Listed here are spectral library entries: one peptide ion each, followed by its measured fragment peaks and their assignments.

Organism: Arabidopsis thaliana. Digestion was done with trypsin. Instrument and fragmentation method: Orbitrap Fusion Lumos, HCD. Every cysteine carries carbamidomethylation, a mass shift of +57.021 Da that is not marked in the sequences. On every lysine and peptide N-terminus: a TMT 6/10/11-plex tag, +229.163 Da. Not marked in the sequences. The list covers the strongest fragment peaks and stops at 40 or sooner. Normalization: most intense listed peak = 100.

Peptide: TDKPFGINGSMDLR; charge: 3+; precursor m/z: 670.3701
110.071 10
175.119 14 y1
178.305 13
178.315 27
230.171 63 whole tag
288.204 100 y2
301.244 9
329.239 16
349.244 8
376.277 12
377.240 29
402.255 11 b3^2
446.246 19 b2
448.277 19
473.330 29
476.307 12
505.298 17
510.320 8
523.309 10
552.827 14 b6^2
568.327 17
609.369 16 b7^2
640.910 9
661.359 27
666.883 28
678.326 35 y6
688.389 12
756.367 10
767.400 18
782.922 17
793.351 14
840.932 23
861.944 49
925.981 9
926.484 38
926.984 49
927.986 77
1177.637 8
1207.575 8
1567.763 8
P(correct): 99%

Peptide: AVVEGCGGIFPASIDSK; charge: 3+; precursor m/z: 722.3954
120.081 20 imm F
141.102 6 int(PA-CO)
169.097 8 int(PA)
178.313 16
230.170 9 whole tag
238.118 6 int(PAS-H2O)
245.128 4 int(FP)
256.129 8 int(PAS)
301.207 4 b1
343.208 6
376.276 11 y1
377.719 7
397.224 4
400.276 10 b2
406.230 15
451.734 5
463.308 38 y2
473.775 20 y7^2
480.245 5
499.345 14 b3
547.310 10 y8^2
578.336 44 y3
628.388 16 b4
685.409 10 b5
691.420 16 y4
724.389 4
778.452 34 y5
792.351 4
845.440 9 b6
849.490 16 y6
902.461 10 b7
928.531 4 y7-H2O
946.542 78 y7
958.482 4
959.482 100 b8
1044.571 15 a9
1072.567 41 b9
1093.610 13 y8
1219.635 23 b10
1957.741 4
P(correct): 99%